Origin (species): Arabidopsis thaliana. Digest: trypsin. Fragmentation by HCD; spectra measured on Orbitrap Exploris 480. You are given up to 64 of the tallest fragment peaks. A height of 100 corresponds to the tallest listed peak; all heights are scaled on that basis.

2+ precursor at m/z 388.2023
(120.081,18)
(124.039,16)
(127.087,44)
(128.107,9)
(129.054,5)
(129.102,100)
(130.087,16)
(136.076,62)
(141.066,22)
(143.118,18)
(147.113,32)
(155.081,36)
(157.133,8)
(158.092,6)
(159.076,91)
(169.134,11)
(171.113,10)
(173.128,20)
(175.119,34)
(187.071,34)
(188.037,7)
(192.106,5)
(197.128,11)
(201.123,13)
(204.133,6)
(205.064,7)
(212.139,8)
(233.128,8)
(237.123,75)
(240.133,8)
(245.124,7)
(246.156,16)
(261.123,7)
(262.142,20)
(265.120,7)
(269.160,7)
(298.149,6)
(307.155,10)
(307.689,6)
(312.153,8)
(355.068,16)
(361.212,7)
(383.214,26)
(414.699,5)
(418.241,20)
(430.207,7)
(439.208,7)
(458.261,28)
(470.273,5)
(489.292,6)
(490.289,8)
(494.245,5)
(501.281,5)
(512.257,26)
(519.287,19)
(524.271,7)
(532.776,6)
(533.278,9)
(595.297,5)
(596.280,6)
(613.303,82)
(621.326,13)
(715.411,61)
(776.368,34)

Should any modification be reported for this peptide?
No.

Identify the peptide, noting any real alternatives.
{"GPYPVDK": 0.98}

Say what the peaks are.
147.113 = y1 +K | 262.142 = y2 +D | 361.212 = y3 +V | 458.261 = y4 +P | 621.326 = y5 +Y | 155.081 = b2 +GP | 129.102 = y1-H2O | 130.087 = y1-NH3 | 127.087 = a2 | 312.153 = int(PVD) | 136.076 = immonium Y

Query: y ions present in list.
y1, y2, y3, y4 and y5.